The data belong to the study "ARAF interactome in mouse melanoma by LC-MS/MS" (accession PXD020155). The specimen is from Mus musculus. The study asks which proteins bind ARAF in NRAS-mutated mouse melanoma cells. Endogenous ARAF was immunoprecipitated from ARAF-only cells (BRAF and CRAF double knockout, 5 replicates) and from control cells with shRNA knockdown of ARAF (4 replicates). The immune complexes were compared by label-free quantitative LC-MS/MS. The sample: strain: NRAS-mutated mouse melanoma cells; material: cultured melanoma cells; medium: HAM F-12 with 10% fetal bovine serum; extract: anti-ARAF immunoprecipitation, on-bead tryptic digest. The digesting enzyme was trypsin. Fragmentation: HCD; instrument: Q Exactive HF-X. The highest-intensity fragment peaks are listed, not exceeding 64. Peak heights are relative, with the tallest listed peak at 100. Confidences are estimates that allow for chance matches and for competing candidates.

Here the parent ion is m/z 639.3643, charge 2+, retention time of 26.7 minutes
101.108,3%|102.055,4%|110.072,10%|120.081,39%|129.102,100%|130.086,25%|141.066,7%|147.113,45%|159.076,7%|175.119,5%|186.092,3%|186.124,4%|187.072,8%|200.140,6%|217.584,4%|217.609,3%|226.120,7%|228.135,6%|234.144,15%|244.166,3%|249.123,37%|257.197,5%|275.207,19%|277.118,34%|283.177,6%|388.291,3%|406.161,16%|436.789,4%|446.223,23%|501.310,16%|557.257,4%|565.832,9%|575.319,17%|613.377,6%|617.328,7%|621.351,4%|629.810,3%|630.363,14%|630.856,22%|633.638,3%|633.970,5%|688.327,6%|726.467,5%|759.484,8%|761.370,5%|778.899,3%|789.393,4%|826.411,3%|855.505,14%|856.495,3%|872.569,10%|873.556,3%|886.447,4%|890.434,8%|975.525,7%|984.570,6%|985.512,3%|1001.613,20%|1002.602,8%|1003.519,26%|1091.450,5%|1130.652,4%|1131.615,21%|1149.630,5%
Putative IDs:
  FEELNRTLKK, probability 0.99
Formula: C57H96N16O17; Bond coverage: 8 of 9; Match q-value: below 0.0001; From protein: Eukaryotic translation initiation factor 3 subunit L (Eif3l, Q8QZY1); Measured neutral mass: 1276.714 Da; Residues whose order the peaks leave open: N5-R6
Labelled peaks: 129.102 = y1-H2O, 147.113 = y1, 120.081 = Imm-F, 249.123 = a2, 277.118 = b2, 1003.519 = b8, 130.086 = y1-NH3, 630.856 = prec-NH3++, 1131.615 = b9, 1001.613 = y8, 275.207 = y2, 406.161 = b3, 501.310 = y8++, 630.363 = prec-H2O++, 872.569 = y7, 565.832 = y9++, 759.484 = y6, 890.434 = b7, 975.525 = a8, 228.135 = int(LN), 200.140 = int(LN-CO), 257.197 = y2-H2O, 1130.652 = y9, 436.789 = y7++, 789.393 = b6, 102.055 = Imm-E, 985.512 = b8-H2O, 388.291 = y3, 101.108 = Imm-K